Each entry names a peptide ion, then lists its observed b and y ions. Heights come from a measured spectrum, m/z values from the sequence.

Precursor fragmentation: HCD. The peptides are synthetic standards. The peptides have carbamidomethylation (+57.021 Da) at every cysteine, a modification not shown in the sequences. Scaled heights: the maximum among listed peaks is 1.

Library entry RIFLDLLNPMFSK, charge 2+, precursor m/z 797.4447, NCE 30
mass_to_charge=147.113 int=0.20 assignment=y1
mass_to_charge=234.145 int=0.38 assignment=y2
mass_to_charge=381.213 int=0.34 assignment=y3
mass_to_charge=436.274 int=0.11 assignment=b7 2+
mass_to_charge=493.295 int=0.22 assignment=b8 2+
mass_to_charge=512.254 int=0.07 assignment=y4
mass_to_charge=541.821 int=0.26 assignment=b9 2+
mass_to_charge=609.307 int=0.43 assignment=y5
mass_to_charge=645.372 int=0.30 assignment=b5
mass_to_charge=662.852 int=0.12 assignment=y11 2+
mass_to_charge=723.349 int=0.09 assignment=y6
mass_to_charge=758.456 int=0.17 assignment=b6
mass_to_charge=871.540 int=0.33 assignment=b7
mass_to_charge=949.518 int=0.13 assignment=y8
mass_to_charge=985.583 int=1.00 assignment=b8
mass_to_charge=1213.676 int=0.37 assignment=b10
mass_to_charge=1360.745 int=0.20 assignment=b11
mass_to_charge=1447.777 int=0.07 assignment=b12

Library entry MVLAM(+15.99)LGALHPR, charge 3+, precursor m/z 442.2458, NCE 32
mass_to_charge=175.119 int=0.10 assignment=y1
mass_to_charge=205.119 int=0.03 assignment=y3 2+
mass_to_charge=231.116 int=0.34 assignment=b2
mass_to_charge=261.661 int=0.02 assignment=y4 2+
mass_to_charge=272.172 int=0.51 assignment=y2
mass_to_charge=297.180 int=0.01 assignment=y5 2+
mass_to_charge=325.690 int=0.06 assignment=y6 2+
mass_to_charge=344.200 int=0.04 assignment=b3
mass_to_charge=382.232 int=0.08 assignment=y7 2+
mass_to_charge=409.231 int=0.27 assignment=y3
mass_to_charge=415.237 int=0.17 assignment=b4
mass_to_charge=455.750 int=0.19 assignment=y8 2+
mass_to_charge=491.269 int=0.19 assignment=y9 2+
mass_to_charge=522.315 int=0.22 assignment=y4
mass_to_charge=547.811 int=0.09 assignment=y10 2+
mass_to_charge=562.273 int=0.02 assignment=b5
mass_to_charge=593.352 int=0.22 assignment=y5
mass_to_charge=597.345 int=0.02 assignment=y11 2+
mass_to_charge=650.373 int=1.00 assignment=y6
mass_to_charge=763.457 int=0.61 assignment=y7
mass_to_charge=910.493 int=0.08 assignment=y8
mass_to_charge=981.530 int=0.06 assignment=y9

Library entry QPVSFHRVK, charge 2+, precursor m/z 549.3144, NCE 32
mass_to_charge=147.113 int=0.31 assignment=y1
mass_to_charge=226.119 int=0.05 assignment=b2
mass_to_charge=246.181 int=0.14 assignment=y2
mass_to_charge=270.174 int=0.06 assignment=y4 2+
mass_to_charge=325.187 int=0.10 assignment=b3
mass_to_charge=343.708 int=0.08 assignment=y5 2+
mass_to_charge=387.224 int=0.60 assignment=y6 2+
mass_to_charge=402.282 int=0.37 assignment=y3
mass_to_charge=426.727 int=0.12 assignment=b7 2+
mass_to_charge=436.759 int=0.16 assignment=y7 2+
mass_to_charge=476.262 int=1.00 assignment=b8 2+
mass_to_charge=485.285 int=0.19 assignment=y8 2+
mass_to_charge=539.341 int=0.82 assignment=y4
mass_to_charge=686.410 int=0.45 assignment=y5
mass_to_charge=773.442 int=0.69 assignment=y6
mass_to_charge=872.510 int=0.85 assignment=y7
mass_to_charge=969.563 int=0.07 assignment=y8

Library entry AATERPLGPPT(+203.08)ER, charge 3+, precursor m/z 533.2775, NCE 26
mass_to_charge=175.119 int=0.06 assignment=y1
mass_to_charge=265.140 int=0.01 assignment=b5 2+
mass_to_charge=313.666 int=0.34 assignment=b6 2+
mass_to_charge=370.208 int=0.06 assignment=b7 2+
mass_to_charge=398.719 int=0.13 assignment=b8 2+
mass_to_charge=401.701 int=0.72 assignment=y5 2+
mass_to_charge=430.211 int=0.08 assignment=y6 2+
mass_to_charge=447.246 int=0.01 assignment=b9 2+
mass_to_charge=529.273 int=1.00 assignment=b5
mass_to_charge=535.280 int=0.09 assignment=y8 2+
mass_to_charge=613.330 int=0.01 assignment=y9 2+
mass_to_charge=626.326 int=0.12 assignment=b6
mass_to_charge=705.341 int=0.24 assignment=y4
mass_to_charge=739.410 int=0.41 assignment=b7
mass_to_charge=796.431 int=0.49 assignment=b8
mass_to_charge=802.394 int=0.44 assignment=y5
mass_to_charge=859.416 int=0.60 assignment=y6
mass_to_charge=972.500 int=0.04 assignment=y7

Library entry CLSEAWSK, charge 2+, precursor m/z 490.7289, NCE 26
mass_to_charge=147.113 int=0.04 assignment=y1
mass_to_charge=234.145 int=0.11 assignment=y2
mass_to_charge=274.122 int=0.22 assignment=b2
mass_to_charge=354.172 int=0.02 assignment=y6 2+
mass_to_charge=361.154 int=0.05 assignment=b3
mass_to_charge=420.224 int=0.07 assignment=y3
mass_to_charge=561.234 int=0.03 assignment=b5
mass_to_charge=620.304 int=0.09 assignment=y5
mass_to_charge=707.336 int=1.00 assignment=y6
mass_to_charge=820.420 int=0.09 assignment=y7

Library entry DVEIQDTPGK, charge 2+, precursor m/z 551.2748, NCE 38
mass_to_charge=147.113 int=0.09 assignment=y1
mass_to_charge=204.134 int=0.17 assignment=y2
mass_to_charge=215.103 int=0.48 assignment=b2
mass_to_charge=301.187 int=1.00 assignment=y3
mass_to_charge=344.145 int=0.19 assignment=b3
mass_to_charge=402.235 int=0.21 assignment=y4
mass_to_charge=517.262 int=0.12 assignment=y5
mass_to_charge=645.320 int=0.15 assignment=y6
mass_to_charge=758.404 int=0.14 assignment=y7
mass_to_charge=887.447 int=0.12 assignment=y8

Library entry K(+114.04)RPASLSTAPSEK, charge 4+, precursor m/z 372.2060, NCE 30
mass_to_charge=147.113 int=0.17 assignment=y1
mass_to_charge=230.624 int=0.45 assignment=y4 2+
mass_to_charge=276.155 int=0.15 assignment=y2
mass_to_charge=327.688 int=0.12 assignment=b5 2+
mass_to_charge=363.187 int=0.37 assignment=y3
mass_to_charge=384.230 int=0.24 assignment=b6 2+
mass_to_charge=399.246 int=0.05 assignment=b2
mass_to_charge=427.746 int=0.09 assignment=b7 2+
mass_to_charge=460.240 int=1.00 assignment=y4
mass_to_charge=531.277 int=0.10 assignment=y5
mass_to_charge=567.336 int=0.06 assignment=b4
mass_to_charge=632.325 int=0.04 assignment=y6
mass_to_charge=654.368 int=0.34 assignment=b5
mass_to_charge=767.452 int=0.13 assignment=b6
mass_to_charge=854.484 int=0.07 assignment=b7

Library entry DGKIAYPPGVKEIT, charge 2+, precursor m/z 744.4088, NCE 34
mass_to_charge=120.066 int=0.05 assignment=y1
mass_to_charge=173.056 int=0.02 assignment=b2
mass_to_charge=233.150 int=0.03 assignment=y2
mass_to_charge=301.151 int=0.23 assignment=b3
mass_to_charge=373.198 int=0.02 assignment=b7 2+
mass_to_charge=414.235 int=0.39 assignment=b4
mass_to_charge=485.272 int=0.26 assignment=b5
mass_to_charge=490.287 int=0.13 assignment=y4
mass_to_charge=589.356 int=0.02 assignment=y5
mass_to_charge=628.338 int=0.12 assignment=b12 2+
mass_to_charge=646.377 int=0.03 assignment=y6
mass_to_charge=648.335 int=0.30 assignment=b6
mass_to_charge=743.430 int=0.15 assignment=y7
mass_to_charge=745.388 int=0.04 assignment=b7
mass_to_charge=840.483 int=1.00 assignment=y8
mass_to_charge=842.441 int=0.06 assignment=b8
mass_to_charge=899.462 int=0.03 assignment=b9
mass_to_charge=998.531 int=0.07 assignment=b10
mass_to_charge=1003.546 int=0.07 assignment=y9
mass_to_charge=1074.583 int=0.04 assignment=y10
mass_to_charge=1187.667 int=0.02 assignment=y11